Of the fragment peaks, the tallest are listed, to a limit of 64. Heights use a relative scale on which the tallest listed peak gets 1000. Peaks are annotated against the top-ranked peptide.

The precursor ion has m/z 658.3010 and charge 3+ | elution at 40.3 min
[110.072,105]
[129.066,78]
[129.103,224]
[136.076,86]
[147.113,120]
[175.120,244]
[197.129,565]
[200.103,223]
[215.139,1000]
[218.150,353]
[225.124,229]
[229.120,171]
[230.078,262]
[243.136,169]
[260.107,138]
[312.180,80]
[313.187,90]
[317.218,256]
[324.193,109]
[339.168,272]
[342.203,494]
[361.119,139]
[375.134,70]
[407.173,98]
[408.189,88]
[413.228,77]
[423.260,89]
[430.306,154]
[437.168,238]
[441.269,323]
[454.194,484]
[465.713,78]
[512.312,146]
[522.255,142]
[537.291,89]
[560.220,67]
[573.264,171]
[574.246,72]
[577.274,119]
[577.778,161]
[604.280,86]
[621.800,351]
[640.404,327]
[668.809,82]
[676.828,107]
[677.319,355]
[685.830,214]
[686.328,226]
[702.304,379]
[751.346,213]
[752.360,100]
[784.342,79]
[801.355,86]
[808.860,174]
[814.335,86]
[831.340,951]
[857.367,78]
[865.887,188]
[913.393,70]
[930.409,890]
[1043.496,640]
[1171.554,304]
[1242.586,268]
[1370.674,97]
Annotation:
* 110.072 = H immonium
* 175.120 = y1
* 200.103 = internal QA
* 215.139 = a2
* 225.124 = b2-H2O
* 229.120 = internal VE
* 230.078 = internal ND
* 243.136 = b2
* 260.107 = internal MQ
* 312.180 = y2
* 313.187 = internal AQL
* 324.193 = internal LVE-H2O
* 339.168 = b3-H2O
* 342.203 = internal LVE
* 361.119 = internal NDM
* 375.134 = internal DMQ
* 407.173 = y6-H2O^2
* 413.228 = y3
* 454.194 = b4-H2O
* 465.713 = y7^2
* 522.255 = y8^2
* 573.264 = y4
* 577.274 = y9-H2O^2
* 577.778 = y9-NH3^2
* 621.800 = y10^2
* 676.828 = y11-H2O^2
* 677.319 = y11-NH3^2
* 685.830 = y11^2
* 686.328 = y11^2 13C
* 702.304 = y5
* 751.346 = y12^2
* 784.342 = b7-H2O
* 808.860 = y13^2
* 814.335 = y6-NH3
* 831.340 = y6
* 857.367 = y14-NH3^2
* 865.887 = y14^2
* 913.393 = y7-NH3
* 930.409 = b8
* 1043.496 = b9
* 1171.554 = y9
* 1242.586 = y10
* 1370.674 = y11
Peptide candidates:
#1 ELNDMQAQLVEEC(+57.02)THR - confident, 99%
Molecular formula: C79H129N25O30S2
Monoisotopic mass: 1971.8779 Da
Precursor error: +1.7 ppm
Bonds covered: 14 of 15
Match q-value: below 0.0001
Protein's organism: Mus musculus
Measured neutral mass: 1971.881 Da

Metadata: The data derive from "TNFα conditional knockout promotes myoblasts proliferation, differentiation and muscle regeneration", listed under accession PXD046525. Taxon: Mus musculus. Experimental condition: material: primary myoblasts; genotype: floxed control (Tnf flox); time: 2 days differentiation; extract: cytoplasmic protein fraction. Protein digestion was performed with trypsin. Spectra were acquired by HCD fragmentation; the instrument was Orbitrap Exploris 480.